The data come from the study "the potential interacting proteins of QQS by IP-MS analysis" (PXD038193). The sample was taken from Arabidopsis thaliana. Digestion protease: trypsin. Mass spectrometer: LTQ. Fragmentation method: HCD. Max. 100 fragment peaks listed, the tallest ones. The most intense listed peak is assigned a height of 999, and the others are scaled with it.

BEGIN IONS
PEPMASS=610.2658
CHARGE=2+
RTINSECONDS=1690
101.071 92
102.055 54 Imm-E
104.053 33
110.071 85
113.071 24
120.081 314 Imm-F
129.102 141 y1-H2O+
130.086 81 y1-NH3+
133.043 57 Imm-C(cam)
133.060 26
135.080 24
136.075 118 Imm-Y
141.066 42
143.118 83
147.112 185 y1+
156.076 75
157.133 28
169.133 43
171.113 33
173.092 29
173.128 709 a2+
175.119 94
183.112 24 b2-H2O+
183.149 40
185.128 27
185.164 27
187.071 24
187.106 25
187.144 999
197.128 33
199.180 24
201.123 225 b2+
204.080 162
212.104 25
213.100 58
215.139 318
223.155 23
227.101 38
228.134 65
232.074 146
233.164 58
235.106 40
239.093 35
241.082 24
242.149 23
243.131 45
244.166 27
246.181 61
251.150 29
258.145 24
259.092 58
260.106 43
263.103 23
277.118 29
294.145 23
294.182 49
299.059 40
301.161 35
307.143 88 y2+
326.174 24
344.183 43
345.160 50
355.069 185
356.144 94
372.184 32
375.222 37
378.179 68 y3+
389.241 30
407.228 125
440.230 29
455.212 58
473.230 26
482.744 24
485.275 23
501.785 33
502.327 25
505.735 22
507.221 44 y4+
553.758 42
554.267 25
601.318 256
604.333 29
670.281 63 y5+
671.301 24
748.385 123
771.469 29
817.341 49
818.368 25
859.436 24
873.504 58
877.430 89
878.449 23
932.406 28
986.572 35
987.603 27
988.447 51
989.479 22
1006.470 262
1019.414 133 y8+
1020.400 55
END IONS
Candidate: SLSDFYEAC[Carbamidomethyl]K
How sure: high, 99%
Alternative assignments: -
Precursor mass error: -4.6 ppm
Matched intensity: 29%
Cleavages seen: 6 of 9
Probably mixed in: TLEEFPEEVK, 2+, precursor 610.81. Ions: b2+ 215.139, y2+ 246.181, b3+ 344.183, y3+ 375.222, y5+ 601.318, y6+ 748.385, y7+ 877.430, y8+ 1006.470